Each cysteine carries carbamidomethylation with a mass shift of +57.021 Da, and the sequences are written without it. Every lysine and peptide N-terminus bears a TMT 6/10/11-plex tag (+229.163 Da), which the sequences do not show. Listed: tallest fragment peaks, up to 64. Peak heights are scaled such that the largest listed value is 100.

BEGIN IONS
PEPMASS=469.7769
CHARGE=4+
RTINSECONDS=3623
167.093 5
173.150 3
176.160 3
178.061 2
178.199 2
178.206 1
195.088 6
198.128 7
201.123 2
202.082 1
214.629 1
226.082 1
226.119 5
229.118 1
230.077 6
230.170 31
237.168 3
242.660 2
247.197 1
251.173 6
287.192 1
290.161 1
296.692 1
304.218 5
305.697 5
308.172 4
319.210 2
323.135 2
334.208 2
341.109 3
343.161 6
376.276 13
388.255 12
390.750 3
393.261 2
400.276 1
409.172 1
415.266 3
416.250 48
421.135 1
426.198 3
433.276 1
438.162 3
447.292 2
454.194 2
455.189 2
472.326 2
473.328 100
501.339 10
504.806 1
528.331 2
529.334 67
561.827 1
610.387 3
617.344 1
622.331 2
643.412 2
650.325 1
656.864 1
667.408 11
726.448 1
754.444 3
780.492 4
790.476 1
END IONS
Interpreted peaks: 167.093 (GH-28 internal) | 195.088 (GH internal) | 201.123 (DL-28 internal) | 202.082 (ND-28 internal) | 226.119 (PQ internal) | 229.118 (DL internal) | 230.077 (ND internal) | 230.170 (whole tag) | 237.168 (y2(2+)) | 305.697 (y3(2+)) | 308.172 (LGH internal) | 334.208 (y4(2+)) | 343.161 (NDL internal) | 376.276 (y1) | 388.255 (a1) | 390.750 (y5(2+)) | 416.250 (b1) | 447.292 (y6(2+)) | 455.189 (PQND internal) | 473.328 (y2) | 501.339 (a2) | 504.806 (y7(2+)) | 529.334 (b2) | 561.827 (y8(2+)) | 610.387 (y3) | 617.344 (y9-17(2+)) | 667.408 (y4) | 726.448 (a4) | 754.444 (b4) | 780.492 (y5)
Likeliest peptide: WLPQNDLLGHPK
Probability correct: 0.55
Competing matches: WIPQNDLLGHPK - 0.45
Mass alone cannot separate the I and L versions.

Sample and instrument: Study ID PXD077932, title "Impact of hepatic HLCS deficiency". The material is from Mus musculus. Recorded for this sample: run type: fraction series; material: liver; genotype: Hlcs floxed; time: 24 h fasted; tmt mix: eGFP-injected control and iCre-injected Hlcs liver knockout; fraction: 11. Proteins were subjected to digestion with trypsin. Run on Orbitrap Fusion Lumos, fragmented with HCD.